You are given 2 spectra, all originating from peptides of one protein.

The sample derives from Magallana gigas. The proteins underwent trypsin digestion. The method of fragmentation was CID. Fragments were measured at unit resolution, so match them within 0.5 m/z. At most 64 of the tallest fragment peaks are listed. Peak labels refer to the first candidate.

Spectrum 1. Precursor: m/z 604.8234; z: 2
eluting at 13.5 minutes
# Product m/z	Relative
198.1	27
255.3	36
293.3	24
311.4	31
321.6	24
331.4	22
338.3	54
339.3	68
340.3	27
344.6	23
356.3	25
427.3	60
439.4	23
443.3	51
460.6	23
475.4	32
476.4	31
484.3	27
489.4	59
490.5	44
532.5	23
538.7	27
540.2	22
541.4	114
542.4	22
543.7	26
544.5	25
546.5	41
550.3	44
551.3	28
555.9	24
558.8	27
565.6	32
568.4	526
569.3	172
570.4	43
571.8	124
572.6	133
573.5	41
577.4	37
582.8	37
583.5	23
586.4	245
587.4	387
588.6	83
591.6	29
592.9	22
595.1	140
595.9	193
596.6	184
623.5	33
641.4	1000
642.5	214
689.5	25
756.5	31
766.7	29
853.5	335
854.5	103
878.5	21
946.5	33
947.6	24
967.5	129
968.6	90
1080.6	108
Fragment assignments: 338.3 -> b3-18; 339.3 -> b3-17; 356.3 -> b3; 427.3 -> y8^2; 443.3 -> y4; 484.3 -> y9^2; 550.3 -> b5-18; 568.4 -> b5; 569.3 -> b5 isotope; 595.9 -> precursor-18^2; 641.4 -> y6; 642.5 -> y6 isotope; 756.5 -> y7; 853.5 -> y8; 854.5 -> y8 isotope; 967.5 -> y9; 968.6 -> y9 isotope; 1080.6 -> y10
Assignment: KLNPDPTPNGR, 99%

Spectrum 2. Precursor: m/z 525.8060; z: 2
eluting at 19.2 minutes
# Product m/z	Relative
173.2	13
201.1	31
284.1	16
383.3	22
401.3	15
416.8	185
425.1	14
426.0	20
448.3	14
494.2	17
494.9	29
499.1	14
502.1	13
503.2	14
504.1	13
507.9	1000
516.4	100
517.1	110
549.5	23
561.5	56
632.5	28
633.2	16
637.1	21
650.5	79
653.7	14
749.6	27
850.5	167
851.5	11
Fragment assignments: 201.1 -> b2; 383.3 -> b4-18; 416.8 -> y8-18^2; 426.0 -> y8^2; 517.1 -> precursor-18^2; 549.5 -> y5; 632.5 -> y6-18; 650.5 -> y6; 749.6 -> y7; 850.5 -> y8; 851.5 -> y8 isotope
Assignment: VTTVTTTVTK, 99%

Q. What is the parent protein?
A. SCO-spondin (CGI_10022621, K1RAN3).